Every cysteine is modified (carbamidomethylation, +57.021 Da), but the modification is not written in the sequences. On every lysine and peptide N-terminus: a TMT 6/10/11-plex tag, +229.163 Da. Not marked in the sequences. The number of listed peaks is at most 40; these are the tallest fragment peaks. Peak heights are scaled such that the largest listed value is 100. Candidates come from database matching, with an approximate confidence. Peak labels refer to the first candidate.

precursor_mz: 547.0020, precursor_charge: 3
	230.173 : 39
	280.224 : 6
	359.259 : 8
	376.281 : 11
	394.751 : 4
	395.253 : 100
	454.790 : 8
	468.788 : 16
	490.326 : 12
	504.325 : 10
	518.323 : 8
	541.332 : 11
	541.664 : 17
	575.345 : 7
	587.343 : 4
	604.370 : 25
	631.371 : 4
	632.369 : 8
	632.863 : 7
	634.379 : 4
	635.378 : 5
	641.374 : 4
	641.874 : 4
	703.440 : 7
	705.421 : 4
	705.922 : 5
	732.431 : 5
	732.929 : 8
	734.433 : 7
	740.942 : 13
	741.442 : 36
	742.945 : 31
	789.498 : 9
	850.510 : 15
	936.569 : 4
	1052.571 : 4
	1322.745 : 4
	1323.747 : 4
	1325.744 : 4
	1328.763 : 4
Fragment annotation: y1 +K (376.281), y2 +N (490.326), y3 +N (604.370), y4 +V (703.440), y5 +F (850.510), y7 +SD (1052.571), b3 +KSD (789.498), b3++ (395.253), b4 +F (936.569), b4++ (468.788), b5++ +V (518.323), b6++ +N (575.345), b7++ +N (632.369), y3-NH3 (587.343), precursor-NH3+++ (541.332), tag ion (230.173), precursor-NH3+++ M+1 (541.664)
Match: KSDFVNNK
Reliability: 99%
PTMs: only the fixed ones; Molecular formula: C65[13C]12H126N15[15N]3O20; Calculated monoisotopic mass: 1637.9709 Da; Mass error: +8.1 ppm; Share of listed intensity explained: 62%; Bonds covered: 6 of 7; Protein's organism: Desulfitobacterium hafniense; Measured neutral mass: 1637.984 Da

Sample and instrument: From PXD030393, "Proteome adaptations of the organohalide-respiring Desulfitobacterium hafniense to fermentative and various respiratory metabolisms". Species sampled: Desulfitobacterium hafniense DCB-2. Sample details: strain: DCB-2; material: cells; extract: OFF-Gel peptide fraction; fraction: 11. The proteins were cleaved with trypsin. For these measurements the instrument was Orbitrap Fusion Lumos and fragmentation was done by HCD.